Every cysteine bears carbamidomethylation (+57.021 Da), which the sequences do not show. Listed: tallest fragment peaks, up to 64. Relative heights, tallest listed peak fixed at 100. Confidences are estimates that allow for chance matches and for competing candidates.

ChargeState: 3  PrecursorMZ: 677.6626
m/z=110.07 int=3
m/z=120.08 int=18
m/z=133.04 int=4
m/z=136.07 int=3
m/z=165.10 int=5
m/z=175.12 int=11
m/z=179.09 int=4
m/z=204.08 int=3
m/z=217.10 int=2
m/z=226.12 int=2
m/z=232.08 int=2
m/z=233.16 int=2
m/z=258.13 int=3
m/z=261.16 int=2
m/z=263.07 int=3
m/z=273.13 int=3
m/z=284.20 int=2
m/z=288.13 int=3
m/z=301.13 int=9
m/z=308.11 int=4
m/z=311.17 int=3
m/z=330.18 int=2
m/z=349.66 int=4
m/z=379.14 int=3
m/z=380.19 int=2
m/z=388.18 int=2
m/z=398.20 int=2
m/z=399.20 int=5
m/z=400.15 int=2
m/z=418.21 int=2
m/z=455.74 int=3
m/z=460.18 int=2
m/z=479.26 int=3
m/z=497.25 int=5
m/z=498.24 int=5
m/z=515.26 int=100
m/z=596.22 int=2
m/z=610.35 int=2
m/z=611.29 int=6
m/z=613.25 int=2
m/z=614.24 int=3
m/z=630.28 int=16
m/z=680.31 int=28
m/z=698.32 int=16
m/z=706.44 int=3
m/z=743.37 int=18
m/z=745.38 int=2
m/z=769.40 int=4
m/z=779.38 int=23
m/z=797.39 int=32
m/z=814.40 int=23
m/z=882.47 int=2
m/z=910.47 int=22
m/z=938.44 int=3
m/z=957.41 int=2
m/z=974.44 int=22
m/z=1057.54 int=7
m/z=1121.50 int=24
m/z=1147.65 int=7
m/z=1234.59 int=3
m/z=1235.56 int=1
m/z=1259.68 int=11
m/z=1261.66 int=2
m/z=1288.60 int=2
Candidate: HYPVNSVIFCALDPQDR 99%
Modified residues: only the fixed ones | Calculated mass: 2029.9680 Da | Precursor mass error: -1.0 ppm | Explained intensity: 87% | Cleavages seen: 13 of 16 | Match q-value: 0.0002 | Measured neutral mass: 2029.966 Da | Order not shown by the fragments: H1-Y2, P3-V4, Q15-D16
Fragment annotation:
mz,ion
110.07,imm(H)
120.08,imm(F)
133.04,imm(C(cam))
136.07,imm(Y)
175.12,y1
204.08,int(CA-CO)
226.12,int(PQ)
232.08,int(CA)
233.16,int(IF-CO)
258.13,y4^2
261.16,int(IF)
273.13,a2
301.13,b2
308.11,int(FC)
311.17,int(PVN)
349.66,b6^2
379.14,int(FCA)
398.20,int(PVNS)
399.20,b7^2
418.21,y3
455.74,b8^2
460.18,int(CALD)
497.25,b4
498.24,y4-NH3
515.26,y4
610.35,int(PVNSVI)
611.29,b5
613.25,y5-NH3
630.28,y5
680.31,b6-H2O
698.32,b6
743.37,y6
769.40,a7
779.38,b7-H2O
797.39,b7
814.40,y7
882.47,a8
910.47,b8
957.41,y8-NH3
974.44,y8
1057.54,b9
1121.50,y9
1234.59,y10
1288.60,b11

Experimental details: Digestion protease: trypsin. Instrument = Orbitrap Fusion Lumos.